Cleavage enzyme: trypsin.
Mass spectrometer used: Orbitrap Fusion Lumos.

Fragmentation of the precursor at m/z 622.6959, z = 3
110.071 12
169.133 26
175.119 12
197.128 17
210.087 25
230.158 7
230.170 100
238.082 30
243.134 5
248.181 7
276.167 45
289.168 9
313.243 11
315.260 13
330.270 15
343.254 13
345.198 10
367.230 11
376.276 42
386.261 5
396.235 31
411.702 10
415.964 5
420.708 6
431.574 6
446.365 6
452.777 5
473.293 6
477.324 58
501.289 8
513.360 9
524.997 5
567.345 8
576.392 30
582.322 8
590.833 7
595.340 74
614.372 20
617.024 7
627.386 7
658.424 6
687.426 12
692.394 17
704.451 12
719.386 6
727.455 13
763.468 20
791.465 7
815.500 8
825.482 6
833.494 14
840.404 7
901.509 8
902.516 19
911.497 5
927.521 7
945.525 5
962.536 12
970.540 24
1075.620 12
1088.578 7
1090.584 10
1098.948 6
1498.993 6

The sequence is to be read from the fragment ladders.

The precursor ion at m/z 622.6959 carries charge 3+, so its neutral mass is 1865.066 Da.

y series from the C-terminal end, starting value H2O + H+ (19.018):
y1 376.276: +357.258 = K(+229.16)
y2 477.324: +101.048 = T
y3 576.392: +99.068 = V
y4 704.451: +128.059 = Q
y5 833.494: +129.043 = E
y6 962.536: +129.042 = E
y7 1075.620: +113.084 = L/I
From: last y ion; to: whole peptide (MH+); difference: 790.45 = a stretch that the mass alone does not identify

b series, N-terminal end first, starting from the mass of a proton (1.007):
b1 367.230: +366.223 = H with the terminal +229.16
b(n) 595.340: +228.110 = a gap (could be D + L/I, or E + V, or M + P, in either order)
b(n) 692.394: +97.054 = P
b(n) 791.465: +99.071 = V

These steps get as far as [TMT6plex]-H[228.110]PVLEEQVTK[TMT6plex], leaving the gaps open. L stands for leucine or isoleucine, which have the same mass.

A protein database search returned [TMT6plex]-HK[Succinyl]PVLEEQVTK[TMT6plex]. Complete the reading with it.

K[Succinyl] accounts for the 228.110 gap (calc. 228.111).
The whole peptide comes to 1865.066 Da, against 1865.066 measured.

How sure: good
Labelled peaks:
  376.276 y1
  477.324 y2
  576.392 y3
  704.451 y4
  833.494 y5
  962.536 y6
  1075.620 y7
  367.230 b1
  595.340 b2
  692.394 b3
  791.465 b4
  396.235 b4++
  452.777 b5++
  230.158 y2-H2O++
  687.426 y4-NH3
  289.168 b2-H2O++
  567.345 a2
  763.468 a4
  617.024 precursor-NH3+++
  110.071 immonium H
  230.170 cleaved tag